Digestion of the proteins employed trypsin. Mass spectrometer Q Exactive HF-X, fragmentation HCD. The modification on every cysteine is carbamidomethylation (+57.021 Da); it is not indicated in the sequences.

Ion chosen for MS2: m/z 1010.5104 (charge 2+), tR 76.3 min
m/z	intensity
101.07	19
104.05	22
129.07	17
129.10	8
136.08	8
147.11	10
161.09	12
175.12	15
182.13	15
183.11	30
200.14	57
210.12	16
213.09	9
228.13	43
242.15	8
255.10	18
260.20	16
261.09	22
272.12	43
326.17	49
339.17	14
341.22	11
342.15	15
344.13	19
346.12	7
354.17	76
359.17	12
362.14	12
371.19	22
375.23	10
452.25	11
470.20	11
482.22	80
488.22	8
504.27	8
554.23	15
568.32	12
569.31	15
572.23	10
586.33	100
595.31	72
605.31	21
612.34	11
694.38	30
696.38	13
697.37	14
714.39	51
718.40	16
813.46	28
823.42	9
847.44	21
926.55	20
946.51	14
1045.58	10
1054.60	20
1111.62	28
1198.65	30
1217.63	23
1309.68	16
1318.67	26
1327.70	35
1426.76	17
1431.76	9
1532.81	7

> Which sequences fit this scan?
QVMETLTGDVVELTEDIK - 99%

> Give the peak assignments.
  147.11 y(1)
  260.20 y(2)
  375.23 y(3)
  504.27 y(4)
  605.31 y(5)
  718.40 y(6)
  847.44 y(7)
  946.51 y(8)
  1045.58 y(9)
  1217.63 y(11)
  1318.67 y(12)
  1431.76 y(13)
  1532.81 y(14)
  228.13 b(2)
  359.17 b(3)
  488.22 b(4)
  129.10 y(1)-H2O
  210.12 b(2)-H2O
  342.15 b(3)-NH3
  470.20 b(4)-H2O
  572.23 b(5)-NH3
  101.07 a(1)
  200.14 a(2)
  272.12 int(GDV)
  344.13 int(MET-H2O)
  346.12 int(TED)
  362.14 int(MET)
  371.19 int(GDVV)
  104.05 M immonium